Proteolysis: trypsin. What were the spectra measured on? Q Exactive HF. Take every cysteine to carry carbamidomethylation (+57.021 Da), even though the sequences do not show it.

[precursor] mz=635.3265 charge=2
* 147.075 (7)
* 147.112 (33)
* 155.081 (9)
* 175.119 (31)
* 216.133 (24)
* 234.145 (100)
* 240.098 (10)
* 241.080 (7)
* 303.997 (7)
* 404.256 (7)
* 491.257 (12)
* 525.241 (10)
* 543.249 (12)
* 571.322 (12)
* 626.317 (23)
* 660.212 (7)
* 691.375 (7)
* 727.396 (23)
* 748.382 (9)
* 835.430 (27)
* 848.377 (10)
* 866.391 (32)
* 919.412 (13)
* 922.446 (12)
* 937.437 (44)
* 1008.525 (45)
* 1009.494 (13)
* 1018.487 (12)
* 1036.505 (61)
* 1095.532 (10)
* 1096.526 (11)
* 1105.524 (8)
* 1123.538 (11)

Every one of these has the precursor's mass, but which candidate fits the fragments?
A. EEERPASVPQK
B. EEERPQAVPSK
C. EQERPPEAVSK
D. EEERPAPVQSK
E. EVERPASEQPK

C; EQERPPEAVSK. Matching b and y ions: 2 for A, 4 for B, 9 for C, 4 for D and 2 for E.

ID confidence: secure
Peak annotations:
147.112: y1
216.133: y2-H2O
234.145: y2
240.098: b2-H2O
241.080: b2-NH3
404.256: y4
525.241: b4-H2O
543.249: b4
626.317: precursor-H2O++
727.396: y7
848.377: b7-H2O
866.391: b7
919.412: b8-H2O
937.437: b8
1018.487: b9-H2O
1036.505: b9
1105.524: b10-H2O
1123.538: b10